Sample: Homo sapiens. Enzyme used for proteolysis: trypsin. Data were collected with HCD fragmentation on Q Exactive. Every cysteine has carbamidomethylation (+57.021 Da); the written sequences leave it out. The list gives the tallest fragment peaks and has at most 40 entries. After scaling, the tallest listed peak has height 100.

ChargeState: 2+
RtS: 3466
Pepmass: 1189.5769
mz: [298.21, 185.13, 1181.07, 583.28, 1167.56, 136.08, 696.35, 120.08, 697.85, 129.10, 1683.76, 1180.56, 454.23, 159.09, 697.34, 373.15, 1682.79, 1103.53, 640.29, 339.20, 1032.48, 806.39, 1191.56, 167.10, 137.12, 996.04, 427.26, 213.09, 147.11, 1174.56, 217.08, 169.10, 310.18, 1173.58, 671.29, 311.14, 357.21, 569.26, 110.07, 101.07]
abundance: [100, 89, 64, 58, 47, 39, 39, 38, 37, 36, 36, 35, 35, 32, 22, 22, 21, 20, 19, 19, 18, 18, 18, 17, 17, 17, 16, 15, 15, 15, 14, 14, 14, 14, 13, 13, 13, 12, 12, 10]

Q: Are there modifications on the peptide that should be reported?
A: Yes. Modification entry: a heavy SILAC label on R3 and a heavy SILAC label on R20.

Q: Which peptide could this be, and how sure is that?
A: {"ATR(+10)DELPYTFAAPESYEELR(+10)": "very strong, 99%"}

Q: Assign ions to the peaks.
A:
ion	m/z
immonium F	120.08
immonium Y	136.08
int AP	169.10
y1	185.13
int ES	217.08
y2	298.21
b3	339.20
y3	427.26
b4	454.23
b5	583.28
b6	696.35
y6	806.39
y8	1032.48
y9	1103.53
y10	1174.56
precursor-18^2	1180.56
precursor-17^2	1181.07
y14	1682.79

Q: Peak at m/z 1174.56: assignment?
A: The peak at m/z 1174.56 is the ion y10, which here means the last 10 residues (AAPESYEELR), charge 1+.

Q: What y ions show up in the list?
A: y1, y2, y3, y6, y8, y9, y10 and y14.

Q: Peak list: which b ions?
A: b3, b4, b5 and b6.